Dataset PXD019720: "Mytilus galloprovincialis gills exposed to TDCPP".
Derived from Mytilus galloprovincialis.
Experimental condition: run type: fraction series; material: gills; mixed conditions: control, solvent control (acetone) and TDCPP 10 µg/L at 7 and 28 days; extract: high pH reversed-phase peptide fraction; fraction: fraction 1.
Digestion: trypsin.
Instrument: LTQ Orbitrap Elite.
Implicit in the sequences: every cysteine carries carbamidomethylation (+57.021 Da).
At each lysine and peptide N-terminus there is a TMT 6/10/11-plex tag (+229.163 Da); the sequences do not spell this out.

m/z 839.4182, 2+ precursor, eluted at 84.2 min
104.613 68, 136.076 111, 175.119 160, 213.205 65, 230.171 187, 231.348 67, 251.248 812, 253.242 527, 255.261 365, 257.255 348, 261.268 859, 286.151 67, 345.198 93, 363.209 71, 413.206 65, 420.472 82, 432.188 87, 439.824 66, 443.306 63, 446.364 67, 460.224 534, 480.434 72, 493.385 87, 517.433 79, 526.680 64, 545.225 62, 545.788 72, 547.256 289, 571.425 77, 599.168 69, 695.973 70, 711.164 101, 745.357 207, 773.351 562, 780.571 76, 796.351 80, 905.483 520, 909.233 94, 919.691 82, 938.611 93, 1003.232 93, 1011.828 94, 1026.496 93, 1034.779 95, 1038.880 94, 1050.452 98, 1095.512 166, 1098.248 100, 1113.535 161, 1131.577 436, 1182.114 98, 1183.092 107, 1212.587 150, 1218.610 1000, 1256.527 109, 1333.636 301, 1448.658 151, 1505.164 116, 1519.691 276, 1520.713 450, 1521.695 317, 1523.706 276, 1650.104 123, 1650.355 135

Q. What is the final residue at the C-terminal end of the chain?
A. Arginine [R].

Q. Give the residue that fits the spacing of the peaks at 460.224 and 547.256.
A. Observed 87.032, residue mass 87.032, matched to serine (S).

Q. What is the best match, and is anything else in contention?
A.
* DDSPEPVGSVYQR (prob. 99%)

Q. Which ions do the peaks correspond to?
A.
- 175.119: y1
- 905.483: y8
- 1131.577: y10
- 1218.610: y11
- 1333.636: y12
- 345.198: b1
- 460.224: b2
- 547.256: b3
- 773.351: b5
- 1026.496: b8
- 1113.535: b9
- 1212.587: b10
- 286.151: y2-NH3
- 1095.512: b9-H2O
- 745.357: a5
- 136.076: immonium Y
- 230.171: tag ion